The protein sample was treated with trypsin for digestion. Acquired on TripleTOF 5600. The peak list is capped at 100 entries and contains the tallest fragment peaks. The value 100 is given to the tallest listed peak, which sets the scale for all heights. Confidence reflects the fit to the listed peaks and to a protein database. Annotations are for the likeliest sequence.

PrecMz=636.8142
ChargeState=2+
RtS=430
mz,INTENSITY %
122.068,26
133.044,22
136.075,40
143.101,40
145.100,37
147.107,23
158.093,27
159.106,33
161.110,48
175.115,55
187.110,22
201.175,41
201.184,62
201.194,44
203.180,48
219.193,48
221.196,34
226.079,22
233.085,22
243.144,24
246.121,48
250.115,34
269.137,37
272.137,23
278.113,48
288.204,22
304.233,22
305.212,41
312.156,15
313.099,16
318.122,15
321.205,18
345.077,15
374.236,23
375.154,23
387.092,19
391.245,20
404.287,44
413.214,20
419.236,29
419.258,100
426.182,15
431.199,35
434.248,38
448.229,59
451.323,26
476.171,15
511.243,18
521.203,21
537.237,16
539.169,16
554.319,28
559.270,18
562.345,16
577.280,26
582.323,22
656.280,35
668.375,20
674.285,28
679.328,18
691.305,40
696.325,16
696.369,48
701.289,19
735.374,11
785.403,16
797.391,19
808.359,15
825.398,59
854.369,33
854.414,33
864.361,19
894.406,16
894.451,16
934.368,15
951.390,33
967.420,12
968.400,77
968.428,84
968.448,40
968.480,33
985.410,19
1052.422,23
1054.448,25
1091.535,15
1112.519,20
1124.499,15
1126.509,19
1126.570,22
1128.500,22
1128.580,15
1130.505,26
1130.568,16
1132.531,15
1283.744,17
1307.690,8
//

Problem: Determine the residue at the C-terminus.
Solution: It is arginine (R).

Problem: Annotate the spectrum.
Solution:
| m/z | ion |
|---|---|
| 288.20 | y2 |
| 448.23 | y3 |
| 577.28 | y4 |
| 854.37 | y6 |
| 419.26 | b1 |
| 582.32 | b2 |
| 696.37 | b3 |
| 825.40 | b4 |
| 158.09 | y1-NH3 |
| 431.20 | y3-NH3 |
| 559.27 | y4-H2O |
| 674.29 | y5-NH3 |
| 679.33 | b3-NH3 |
| 967.42 | b5-H2O |
| 968.40 | b5-NH3 |
| 554.32 | a2 |
| 668.38 | a3 |
| 133.04 | imm(C(cam)) |
| 136.08 | imm(Y) |
| 305.21 | intact tag |

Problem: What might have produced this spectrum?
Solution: [+304.2054]-NYNEC[+57.0215]IR
Confidence: 95%

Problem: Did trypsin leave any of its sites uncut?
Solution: It has none.

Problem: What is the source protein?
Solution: Ubiquitin-conjugating enzyme E2 Z (Ube2z, Q3B7D1), residues 241 to 247.